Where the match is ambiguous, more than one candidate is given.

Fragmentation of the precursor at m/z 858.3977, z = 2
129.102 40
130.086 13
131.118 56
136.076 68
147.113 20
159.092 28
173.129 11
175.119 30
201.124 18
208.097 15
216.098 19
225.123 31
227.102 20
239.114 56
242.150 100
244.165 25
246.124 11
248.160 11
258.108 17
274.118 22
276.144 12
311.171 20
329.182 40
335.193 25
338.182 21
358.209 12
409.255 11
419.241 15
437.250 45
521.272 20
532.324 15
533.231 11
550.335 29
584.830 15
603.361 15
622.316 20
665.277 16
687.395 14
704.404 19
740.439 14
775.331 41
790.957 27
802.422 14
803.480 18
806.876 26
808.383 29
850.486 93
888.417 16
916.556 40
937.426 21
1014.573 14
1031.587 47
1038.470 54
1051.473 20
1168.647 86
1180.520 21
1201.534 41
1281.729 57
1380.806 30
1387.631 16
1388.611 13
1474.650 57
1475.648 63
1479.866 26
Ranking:
1) IQSWYTEGETWSTK (prob. 0.99)
Mods: none; Formula: C78H110N18O26; Calculated monoisotopic mass: 1714.7839 Da; Error: -1.8 ppm; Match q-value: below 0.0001
Ions assigned: y1+ 147.113, y2+ 248.160, y3+ 335.193, y4+ 521.272, y5+ 622.316, y7+ 808.383, y8+ 937.426, y9+ 1038.470, y10+ 1201.534, y11+ 1387.631, y12+ 1474.650, b2+ 242.150, b3+ 329.182, y1-H2O+ 129.102, y1-NH3+ 130.086, b2-NH3+ 225.123, b3-H2O+ 311.171, imm. Y 136.076, imm. W 159.092, y12+ M+1 1475.648

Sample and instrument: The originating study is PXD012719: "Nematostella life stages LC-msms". Derived from Nematostella vectensis. The digestion used trypsin. The fragmentation method was HCD, and the measurements were made on Q Exactive.